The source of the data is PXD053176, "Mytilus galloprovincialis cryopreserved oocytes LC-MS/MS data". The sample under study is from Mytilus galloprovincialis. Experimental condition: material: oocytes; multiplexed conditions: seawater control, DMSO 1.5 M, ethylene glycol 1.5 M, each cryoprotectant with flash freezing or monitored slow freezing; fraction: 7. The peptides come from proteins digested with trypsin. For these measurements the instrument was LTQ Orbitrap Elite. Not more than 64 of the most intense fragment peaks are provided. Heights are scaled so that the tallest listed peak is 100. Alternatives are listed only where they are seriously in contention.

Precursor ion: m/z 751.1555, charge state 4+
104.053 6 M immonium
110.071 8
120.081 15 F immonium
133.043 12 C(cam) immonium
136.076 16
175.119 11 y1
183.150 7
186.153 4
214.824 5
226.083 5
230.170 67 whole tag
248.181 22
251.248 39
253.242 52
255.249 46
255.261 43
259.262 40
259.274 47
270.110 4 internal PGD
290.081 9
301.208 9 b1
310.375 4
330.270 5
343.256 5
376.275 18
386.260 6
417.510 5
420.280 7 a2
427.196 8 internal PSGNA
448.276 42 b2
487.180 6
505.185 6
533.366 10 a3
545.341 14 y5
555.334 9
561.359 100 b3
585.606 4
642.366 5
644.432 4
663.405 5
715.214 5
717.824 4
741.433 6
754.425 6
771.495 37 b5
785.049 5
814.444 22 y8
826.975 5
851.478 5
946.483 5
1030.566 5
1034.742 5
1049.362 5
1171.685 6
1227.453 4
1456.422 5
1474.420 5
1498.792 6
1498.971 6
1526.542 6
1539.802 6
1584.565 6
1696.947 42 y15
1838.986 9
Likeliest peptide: (tmt)-AFIPLC(cam)ENMPSGNAVK(tmt)PGDVVTAR
Confidence: 90%
Molecular formula: C126[13C]8H219N33[15N]2O38S2
Theoretical neutral mass: 3000.5931 Da
Matched intensity: 43%
From protein: Cytosol aminopeptidase (MGAL_10B092340A, A0A8B6DRY9)
Position in protein: 351-374
Stretches of unproven order: P4-L5, C6-M9, P10-K16, P17-D19, V20-A23